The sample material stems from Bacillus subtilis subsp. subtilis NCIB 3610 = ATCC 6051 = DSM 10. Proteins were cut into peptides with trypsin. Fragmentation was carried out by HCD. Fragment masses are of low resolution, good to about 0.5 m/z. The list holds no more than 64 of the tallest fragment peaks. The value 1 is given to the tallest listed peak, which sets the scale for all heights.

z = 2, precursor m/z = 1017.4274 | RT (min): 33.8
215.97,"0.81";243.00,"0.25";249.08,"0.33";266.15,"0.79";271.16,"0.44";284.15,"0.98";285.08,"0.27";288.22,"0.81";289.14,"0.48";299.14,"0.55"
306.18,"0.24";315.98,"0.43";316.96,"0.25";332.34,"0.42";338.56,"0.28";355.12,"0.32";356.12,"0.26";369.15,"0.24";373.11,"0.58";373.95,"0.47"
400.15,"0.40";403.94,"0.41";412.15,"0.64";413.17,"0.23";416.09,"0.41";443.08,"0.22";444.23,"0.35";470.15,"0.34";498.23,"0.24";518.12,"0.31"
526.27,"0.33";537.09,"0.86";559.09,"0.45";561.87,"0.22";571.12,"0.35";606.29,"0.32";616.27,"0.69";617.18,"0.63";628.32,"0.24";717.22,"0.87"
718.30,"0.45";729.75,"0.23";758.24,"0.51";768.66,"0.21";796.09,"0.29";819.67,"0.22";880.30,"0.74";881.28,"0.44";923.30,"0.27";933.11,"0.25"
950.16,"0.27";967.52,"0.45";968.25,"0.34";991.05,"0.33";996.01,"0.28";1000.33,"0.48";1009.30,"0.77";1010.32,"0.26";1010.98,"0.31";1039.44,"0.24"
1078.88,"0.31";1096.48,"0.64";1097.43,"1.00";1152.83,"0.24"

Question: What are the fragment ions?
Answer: {"284.15": "y2 +HK", "355.12": "y3 +A", "412.15": "y4 +G", "559.09": "y5 +F", "616.27": "y6 +G", "717.22": "y7 +T", "880.30": "y8 +Y", "1009.30": "y9 +E", "1096.48": "y10 +S", "796.09": "y14^2", "315.98": "b2 +WE", "373.11": "b3 +G", "444.23": "b4 +A", "266.15": "y2-H2O", "288.22": "a2", "413.17": "y4 13C", "718.30": "y7 13C", "881.28": "y8 13C", "1010.32": "y9 13C"}

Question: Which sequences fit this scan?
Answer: WEGAC(cam)GNYSEYTGFGAHK
ID confidence: 99%

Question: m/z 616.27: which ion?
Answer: The ion y6 accounts for m/z 616.27: the last 6 residues (GFGAHK), charge 1+.